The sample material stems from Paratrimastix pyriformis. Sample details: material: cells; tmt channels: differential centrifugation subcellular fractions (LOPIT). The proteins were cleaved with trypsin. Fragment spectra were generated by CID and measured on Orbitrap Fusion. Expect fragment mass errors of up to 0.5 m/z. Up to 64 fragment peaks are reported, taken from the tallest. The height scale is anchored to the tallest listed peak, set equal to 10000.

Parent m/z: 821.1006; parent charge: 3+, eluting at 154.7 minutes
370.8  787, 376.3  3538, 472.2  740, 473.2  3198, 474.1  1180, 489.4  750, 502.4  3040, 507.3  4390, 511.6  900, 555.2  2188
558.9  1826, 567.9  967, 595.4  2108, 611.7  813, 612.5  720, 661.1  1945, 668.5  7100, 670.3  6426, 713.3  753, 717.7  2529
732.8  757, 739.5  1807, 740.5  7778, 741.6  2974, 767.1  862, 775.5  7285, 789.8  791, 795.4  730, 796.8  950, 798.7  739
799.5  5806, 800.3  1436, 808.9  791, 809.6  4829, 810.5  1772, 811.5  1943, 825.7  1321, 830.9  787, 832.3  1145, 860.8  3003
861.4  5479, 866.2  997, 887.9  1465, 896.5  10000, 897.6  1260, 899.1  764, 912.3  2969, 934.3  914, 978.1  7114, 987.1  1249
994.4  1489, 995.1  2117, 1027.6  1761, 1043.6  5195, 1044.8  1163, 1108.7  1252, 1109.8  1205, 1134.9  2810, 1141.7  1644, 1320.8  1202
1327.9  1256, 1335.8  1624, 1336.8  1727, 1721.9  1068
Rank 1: [TMT6plex]-HDLPLDTLWNDIEYMK[TMT6plex]
P(correct): 99%
PTMs: a TMT 6/10/11-plex tag on the N-terminus and a TMT 6/10/11-plex tag on K16; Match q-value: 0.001; Source protein: Maltase (PAPYR_2103, A0ABQ8UQU4); Location: 298-313; Organism: Paratrimastix pyriformis
Annotation:
896.5  b13^2
775.5  b11^2
978.1  b14^2
670.3  y3
799.5  y4
1043.6  b15^2
507.3  y2
376.3  y1
717.7  b10^2
595.4  b3
661.1  b9^2
558.9  b8-H2O^2
1027.6  y6
1141.7  y7
800.3  y4 13C
1320.8  b9
832.3  b12^2
567.9  b8^2
934.3  y13^2
511.6  b7^2
489.4  y2-H2O